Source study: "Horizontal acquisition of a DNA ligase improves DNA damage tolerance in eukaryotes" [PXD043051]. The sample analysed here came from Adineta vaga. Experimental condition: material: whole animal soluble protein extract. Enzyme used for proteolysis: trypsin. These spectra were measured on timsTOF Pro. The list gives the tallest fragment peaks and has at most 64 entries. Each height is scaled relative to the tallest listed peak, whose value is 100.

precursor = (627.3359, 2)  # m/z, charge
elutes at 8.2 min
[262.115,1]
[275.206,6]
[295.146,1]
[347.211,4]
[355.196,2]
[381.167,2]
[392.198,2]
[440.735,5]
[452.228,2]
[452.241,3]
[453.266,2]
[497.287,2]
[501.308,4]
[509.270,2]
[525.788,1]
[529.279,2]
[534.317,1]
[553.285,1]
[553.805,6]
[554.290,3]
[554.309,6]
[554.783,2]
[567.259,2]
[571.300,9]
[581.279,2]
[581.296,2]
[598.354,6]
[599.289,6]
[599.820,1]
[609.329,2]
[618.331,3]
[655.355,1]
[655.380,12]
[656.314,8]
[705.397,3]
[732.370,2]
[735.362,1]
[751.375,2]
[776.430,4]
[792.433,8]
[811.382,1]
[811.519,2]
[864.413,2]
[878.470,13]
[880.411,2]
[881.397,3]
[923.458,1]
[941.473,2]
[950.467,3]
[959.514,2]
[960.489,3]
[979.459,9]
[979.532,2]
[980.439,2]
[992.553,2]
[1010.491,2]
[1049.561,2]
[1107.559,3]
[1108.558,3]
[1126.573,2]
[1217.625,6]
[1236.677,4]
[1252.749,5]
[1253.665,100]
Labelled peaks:
mz,ion
275.206,y(2)+ +KK
501.308,y(4)+ +PE
598.354,y(5)+ +P
655.380,y(6)+ +G
792.433,y(7)+ +H
992.553,y(9)+ +LS
1049.561,y(10)+ +G
553.805,y(11)++ +G
262.115,b(3)+ +FGG
599.289,b(6)+ +LSH
656.314,b(7)+ +G
979.459,b(10)+ +PPE
1107.559,b(11)+ +K
554.290,b(11)++
581.279,b(6)-H2O+
735.362,b(8)-H2O+
571.300,a(6)+
618.331,p-H2O++
1253.665,p+
355.196,PEK internal
554.309,y(11)++ isotope
1108.558,b(11)+ isotope
First choice: FGGLSHGPPEKK
Reliability: near certain, 99%
Lower-ranked matches: nothing close
Molecular formula: C57H88N16O16; Matched intensity: 65%; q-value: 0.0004; Precursor neutral mass: 1252.657 Da